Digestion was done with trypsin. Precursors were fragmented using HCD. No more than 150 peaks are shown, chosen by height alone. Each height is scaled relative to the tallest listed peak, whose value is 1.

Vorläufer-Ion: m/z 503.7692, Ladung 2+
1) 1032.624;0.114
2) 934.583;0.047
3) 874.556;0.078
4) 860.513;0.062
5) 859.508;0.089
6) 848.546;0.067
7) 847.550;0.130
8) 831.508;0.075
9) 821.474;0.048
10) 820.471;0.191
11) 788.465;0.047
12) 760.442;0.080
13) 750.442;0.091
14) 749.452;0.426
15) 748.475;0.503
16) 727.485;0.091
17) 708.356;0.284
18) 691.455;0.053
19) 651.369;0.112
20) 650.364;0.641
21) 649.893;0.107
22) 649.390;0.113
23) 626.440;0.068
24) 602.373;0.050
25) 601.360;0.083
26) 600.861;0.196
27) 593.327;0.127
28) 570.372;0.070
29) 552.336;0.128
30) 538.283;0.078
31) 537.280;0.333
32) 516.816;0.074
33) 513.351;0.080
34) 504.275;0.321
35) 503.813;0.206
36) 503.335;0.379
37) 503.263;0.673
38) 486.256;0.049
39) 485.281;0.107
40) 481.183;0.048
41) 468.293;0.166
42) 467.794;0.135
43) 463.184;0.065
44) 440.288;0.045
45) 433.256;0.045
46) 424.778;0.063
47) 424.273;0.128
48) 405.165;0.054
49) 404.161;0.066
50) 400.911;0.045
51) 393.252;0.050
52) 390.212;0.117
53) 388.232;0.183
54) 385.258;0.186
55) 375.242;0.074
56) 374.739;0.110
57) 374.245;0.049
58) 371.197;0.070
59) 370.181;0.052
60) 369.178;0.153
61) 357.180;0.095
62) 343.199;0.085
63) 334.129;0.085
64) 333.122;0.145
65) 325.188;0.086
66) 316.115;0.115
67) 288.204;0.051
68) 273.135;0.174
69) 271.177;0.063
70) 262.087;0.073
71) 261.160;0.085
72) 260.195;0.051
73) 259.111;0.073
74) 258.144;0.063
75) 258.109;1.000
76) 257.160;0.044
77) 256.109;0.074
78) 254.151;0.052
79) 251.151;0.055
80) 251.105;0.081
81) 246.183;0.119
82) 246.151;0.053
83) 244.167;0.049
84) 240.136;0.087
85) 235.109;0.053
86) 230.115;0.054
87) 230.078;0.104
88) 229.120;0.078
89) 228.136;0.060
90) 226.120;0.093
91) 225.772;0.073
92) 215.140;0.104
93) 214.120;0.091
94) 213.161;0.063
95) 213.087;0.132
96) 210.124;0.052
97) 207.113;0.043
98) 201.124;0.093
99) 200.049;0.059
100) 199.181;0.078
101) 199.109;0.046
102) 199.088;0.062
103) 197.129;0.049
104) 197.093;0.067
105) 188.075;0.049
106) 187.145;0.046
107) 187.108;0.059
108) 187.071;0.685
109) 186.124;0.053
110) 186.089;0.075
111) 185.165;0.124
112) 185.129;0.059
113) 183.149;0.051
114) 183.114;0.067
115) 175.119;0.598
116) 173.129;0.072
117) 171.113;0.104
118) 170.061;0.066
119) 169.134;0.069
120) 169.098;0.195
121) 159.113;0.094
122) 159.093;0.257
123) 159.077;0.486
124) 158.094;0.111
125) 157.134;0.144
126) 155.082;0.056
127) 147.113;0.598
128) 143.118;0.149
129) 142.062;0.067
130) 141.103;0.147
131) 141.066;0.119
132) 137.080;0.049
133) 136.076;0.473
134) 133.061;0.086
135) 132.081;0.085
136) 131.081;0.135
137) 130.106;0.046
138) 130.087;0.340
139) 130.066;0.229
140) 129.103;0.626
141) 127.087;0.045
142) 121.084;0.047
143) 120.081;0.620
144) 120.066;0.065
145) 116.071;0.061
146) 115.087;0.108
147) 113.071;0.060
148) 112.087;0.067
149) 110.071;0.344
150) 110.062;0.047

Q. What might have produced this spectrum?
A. DAAVLFQSR
Certainty: 95%

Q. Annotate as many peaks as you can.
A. 112.087 imm R-17 | 120.081 imm F | 121.084 imm F M+1 | 158.094 y1-17 | 159.077 a2 | 175.119 y1 | 187.071 b2 | 188.075 b2 M+1 | 230.115 a3 | 258.109 b3 | 259.111 b3 M+1 | 357.180 b4 | 390.212 y3 | 537.280 y4 | 538.283 y4 M+1 | 650.364 y5 | 651.369 y5 M+1 | 820.471 y7 | 821.474 y7 M+1

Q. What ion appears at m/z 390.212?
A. What appears at m/z 390.212 is y3, namely the last 3 residues (QSR), charge 1+.

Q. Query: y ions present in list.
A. y1, y3, y4, y5 and y7.